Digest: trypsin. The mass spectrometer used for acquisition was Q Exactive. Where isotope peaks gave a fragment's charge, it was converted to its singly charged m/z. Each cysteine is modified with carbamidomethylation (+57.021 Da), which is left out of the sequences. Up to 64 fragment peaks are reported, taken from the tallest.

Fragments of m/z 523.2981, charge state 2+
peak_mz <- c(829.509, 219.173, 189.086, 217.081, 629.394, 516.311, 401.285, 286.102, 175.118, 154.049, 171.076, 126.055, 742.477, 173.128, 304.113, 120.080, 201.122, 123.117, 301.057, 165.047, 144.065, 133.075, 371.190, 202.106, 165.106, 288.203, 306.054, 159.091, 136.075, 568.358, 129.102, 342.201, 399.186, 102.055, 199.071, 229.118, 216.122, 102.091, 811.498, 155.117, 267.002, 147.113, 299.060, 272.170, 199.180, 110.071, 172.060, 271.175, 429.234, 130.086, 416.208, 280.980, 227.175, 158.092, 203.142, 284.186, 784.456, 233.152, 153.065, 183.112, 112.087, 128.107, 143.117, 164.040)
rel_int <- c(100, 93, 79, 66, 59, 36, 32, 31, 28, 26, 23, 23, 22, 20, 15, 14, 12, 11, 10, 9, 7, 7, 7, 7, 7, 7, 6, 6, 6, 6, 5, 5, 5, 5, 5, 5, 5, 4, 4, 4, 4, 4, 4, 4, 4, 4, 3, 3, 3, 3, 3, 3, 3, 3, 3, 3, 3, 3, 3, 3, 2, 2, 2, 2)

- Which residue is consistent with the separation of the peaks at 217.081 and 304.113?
  The spacing of 87.032 matches serine (S), whose residue mass is 87.032.

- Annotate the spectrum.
  175.118 is y1 | 288.203 is y2 | 401.285 is y3 | 516.311 is y4 | 629.394 is y5 | 742.477 is y6 | 829.509 is y7 | 217.081 is b2 | 304.113 is b3 | 158.092 is y1-NH3 | 271.175 is y2-NH3 | 811.498 is y7-H2O | 199.071 is b2-H2O | 286.102 is b3-H2O | 399.186 is b4-H2O | 189.086 is a2 | 173.128 is internal SL-CO | 183.112 is internal SL-H2O | 199.180 is internal LL-CO | 201.122 is internal SL | 227.175 is internal LL | 229.118 is internal LD | 342.201 is internal LLD | 429.234 is internal SLLD | 102.055 is immonium E | 112.087 is immonium R-NH3

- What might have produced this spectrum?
  SESLLDLIR
Confidence in the match: 0.99

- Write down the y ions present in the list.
  y1, y2, y3, y4, y5, y6 and y7.

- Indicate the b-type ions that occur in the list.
  b2 and b3.

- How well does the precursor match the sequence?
  Theoretical m/z = 523.2980, thus error = +0.1 ppm.

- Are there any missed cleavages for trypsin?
  No, none.